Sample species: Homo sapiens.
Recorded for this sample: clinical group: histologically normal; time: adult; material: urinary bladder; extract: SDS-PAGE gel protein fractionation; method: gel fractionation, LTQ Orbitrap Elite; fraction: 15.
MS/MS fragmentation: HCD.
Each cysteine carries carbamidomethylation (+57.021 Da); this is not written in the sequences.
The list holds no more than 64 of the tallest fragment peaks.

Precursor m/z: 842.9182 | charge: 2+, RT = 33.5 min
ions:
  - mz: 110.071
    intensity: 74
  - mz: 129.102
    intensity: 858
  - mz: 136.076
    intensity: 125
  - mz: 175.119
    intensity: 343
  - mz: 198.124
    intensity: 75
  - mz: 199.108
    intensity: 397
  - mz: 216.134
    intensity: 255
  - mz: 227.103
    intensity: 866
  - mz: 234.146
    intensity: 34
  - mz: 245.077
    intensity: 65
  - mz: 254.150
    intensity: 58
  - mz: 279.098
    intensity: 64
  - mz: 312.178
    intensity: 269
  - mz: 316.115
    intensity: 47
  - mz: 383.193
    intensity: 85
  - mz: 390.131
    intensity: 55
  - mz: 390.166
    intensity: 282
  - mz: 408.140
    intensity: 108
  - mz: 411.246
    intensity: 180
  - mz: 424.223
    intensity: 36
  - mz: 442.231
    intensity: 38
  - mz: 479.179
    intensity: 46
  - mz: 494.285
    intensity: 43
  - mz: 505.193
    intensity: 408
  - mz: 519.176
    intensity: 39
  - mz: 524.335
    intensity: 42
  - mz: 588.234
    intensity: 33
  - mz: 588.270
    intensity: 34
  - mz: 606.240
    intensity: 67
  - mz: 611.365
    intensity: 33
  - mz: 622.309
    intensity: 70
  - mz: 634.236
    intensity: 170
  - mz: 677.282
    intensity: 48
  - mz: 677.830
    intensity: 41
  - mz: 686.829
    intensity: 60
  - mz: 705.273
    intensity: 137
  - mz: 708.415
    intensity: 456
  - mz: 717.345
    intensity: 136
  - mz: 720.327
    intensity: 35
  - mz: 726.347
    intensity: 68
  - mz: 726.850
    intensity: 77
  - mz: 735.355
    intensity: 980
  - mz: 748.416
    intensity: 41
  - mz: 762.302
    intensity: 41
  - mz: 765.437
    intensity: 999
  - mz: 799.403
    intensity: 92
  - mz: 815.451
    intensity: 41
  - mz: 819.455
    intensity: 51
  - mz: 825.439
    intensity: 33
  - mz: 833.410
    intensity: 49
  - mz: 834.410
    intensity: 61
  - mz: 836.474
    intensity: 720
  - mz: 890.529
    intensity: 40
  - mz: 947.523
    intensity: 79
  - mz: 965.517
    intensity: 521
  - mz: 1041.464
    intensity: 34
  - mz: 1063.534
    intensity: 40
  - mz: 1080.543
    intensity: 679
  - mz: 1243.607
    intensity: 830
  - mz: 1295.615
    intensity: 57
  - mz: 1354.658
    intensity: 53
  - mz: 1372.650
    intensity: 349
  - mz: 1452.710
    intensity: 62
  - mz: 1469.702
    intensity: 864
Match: SKPEYDEAGPSIVHR
Chance of being right: 99%
Alternative assignments: n/a
Modified residues: none; Molecular formula: C73H113N21O25; Explained intensity: 85%; From protein: Actin, gamma-enteric smooth muscle (ACTG2, P63267); Taxon: Homo sapiens
Labelled peaks: imm. H at 110.071, imm. Y at 136.076, y1 at 175.119, b2-18 at 198.124, b2-17 at 199.108, b2 at 216.134, int(PE) at 227.103, int(DE) at 245.077, int(YD) at 279.098, y2 at 312.178, int(DEA) at 316.115, int(EYD-18) at 390.131, int(PEY) at 390.166, int(EYD) at 408.140, y3 at 411.246, b4-18 at 424.223, b4 at 442.231, int(YDEA) at 479.179, int(PEYD) at 505.193, y4 at 524.335, b5-17 at 588.270, y5 at 611.365, y11^2 at 622.309, int(PEYDE) at 634.236, y12-18^2 at 677.830, y12^2 at 686.829, int(PEYDEA) at 705.273, y6 at 708.415, b6 at 720.327, y13-18^2 at 726.347, y13-18^2 iso1 at 726.850, y13^2 at 735.355, y7-17 at 748.416, y7 at 765.437, y14^2 at 799.403, y8-17 at 819.455, parent-17^2 at 834.410, y8 at 836.474, y9 at 965.517, y10 at 1080.543, y11 at 1243.607, y12 at 1372.650, y13 at 1469.702